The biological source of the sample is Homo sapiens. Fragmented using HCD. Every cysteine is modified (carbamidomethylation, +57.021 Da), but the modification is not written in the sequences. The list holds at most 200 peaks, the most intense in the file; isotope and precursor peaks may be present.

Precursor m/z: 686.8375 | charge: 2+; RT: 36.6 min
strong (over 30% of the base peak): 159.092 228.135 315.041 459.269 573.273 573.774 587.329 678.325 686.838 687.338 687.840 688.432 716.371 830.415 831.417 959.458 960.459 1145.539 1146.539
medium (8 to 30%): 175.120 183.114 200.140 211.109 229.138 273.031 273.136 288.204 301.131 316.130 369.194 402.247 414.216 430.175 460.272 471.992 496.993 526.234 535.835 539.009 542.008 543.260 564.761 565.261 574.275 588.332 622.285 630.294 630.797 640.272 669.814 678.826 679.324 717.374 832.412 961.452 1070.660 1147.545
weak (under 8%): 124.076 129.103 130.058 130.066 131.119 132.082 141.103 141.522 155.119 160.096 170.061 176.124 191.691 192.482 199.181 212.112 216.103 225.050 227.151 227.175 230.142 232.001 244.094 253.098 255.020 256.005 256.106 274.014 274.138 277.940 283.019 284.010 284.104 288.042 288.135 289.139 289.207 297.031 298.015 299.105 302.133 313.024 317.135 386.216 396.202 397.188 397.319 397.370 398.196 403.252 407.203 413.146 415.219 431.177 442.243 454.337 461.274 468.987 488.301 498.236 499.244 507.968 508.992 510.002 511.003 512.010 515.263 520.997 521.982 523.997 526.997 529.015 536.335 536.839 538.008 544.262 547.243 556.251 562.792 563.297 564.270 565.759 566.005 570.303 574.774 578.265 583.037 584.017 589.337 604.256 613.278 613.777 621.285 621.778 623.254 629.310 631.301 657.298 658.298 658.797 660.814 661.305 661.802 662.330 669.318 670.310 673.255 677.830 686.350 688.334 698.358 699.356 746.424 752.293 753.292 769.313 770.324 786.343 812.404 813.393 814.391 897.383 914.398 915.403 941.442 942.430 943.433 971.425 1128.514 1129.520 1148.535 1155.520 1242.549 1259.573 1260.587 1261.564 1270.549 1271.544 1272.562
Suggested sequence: INWENEQGNLR
Est. probability: 0.99
PTMs: none; Theoretical neutral mass: 1371.6531 Da; Mass error: +5.3 ppm; Species: Homo sapiens; Neutral mass: 1371.660 Da; Residues whose order the peaks leave open: none
Fragment ions: 175.12 y1 +R, 288.20 y2 +L, 402.25 y3 +N, 459.27 y4 +G, 587.33 y5 +Q, 716.37 y6 +E, 830.42 y7 +N, 959.46 y8 +E, 1145.54 y9 +W, 573.27 y9^2+, 1259.57 y10 +N, 630.29 y10^2+, 228.14 b2 +IN, 414.22 b3 +W, 543.26 b4 +E, 657.30 b5 +N, 786.34 b6 +E, 914.40 b7 +Q, 971.43 b8 +G, 442.24 y4-NH3, 570.30 y5-NH3, 698.36 y6-H2O, 812.40 y7-H2O, 813.39 y7-NH3, 941.44 y8-H2O, 942.43 y8-NH3, 1128.51 y9-NH3, 564.27 y9-H2O^2+, 564.76 y9-NH3^2+, 1242.55 y10-NH3, 621.29 y10-H2O^2+, 621.78 y10-NH3^2+, 211.11 b2-NH3, 396.20 b3-H2O, 397.19 b3-NH3, 526.23 b4-NH3, 640.27 b5-NH3, 769.31 b6-NH3, 897.38 b7-NH3, 200.14 a2, 386.22 a3, 515.26 a4, 629.31 a5, 943.43 a8, 677.83 prec-H2O^2+, 678.33 prec-NH3^2+, 686.84 prec^2+, 244.09 internal EN, 273.14 internal NW-CO, 288.14 internal WE-CO, 301.13 internal NW, 316.13 internal WE, 430.18 internal NWE, 159.09 imm W, 160.10 imm W iso1, 176.12 y1 iso1, 212.11 b2-NH3 iso1, 229.14 b2 iso1, 230.14 b2 iso2, 274.14 internal NW-CO iso1, 289.14 internal WE-CO iso1, 289.21 y2 iso1, 302.13 internal NW iso1, 317.14 internal WE iso1, 403.25 y3 iso1, 415.22 b3 iso1, 431.18 internal NWE iso1, 460.27 y4 iso1, 461.27 y4 iso2, 544.26 b4 iso1, 565.26 y9-NH3^2+ iso1, 565.76 y9-NH3^2+ iso2, 573.77 y9^2+ iso1, 574.28 y9^2+ iso2, 574.77 y9^2+ iso3, 588.33 y5 iso1, 589.34 y5 iso2, 622.29 y10-NH3^2+ iso1, 630.80 y10^2+ iso1, 631.30 y10^2+ iso2, 678.83 prec-NH3^2+ iso1, 679.32 prec-NH3^2+ iso2, 687.34 prec^2+ iso1, 687.84 prec^2+ iso2, 717.37 y6 iso1, 814.39 y7-NH3 iso1, 831.42 y7 iso1, 915.40 b7 iso1, 960.46 y8 iso1, 1129.52 y9-NH3 iso1, 1146.54 y9 iso1, 1147.55 y9 iso2, 1260.59 y10 iso1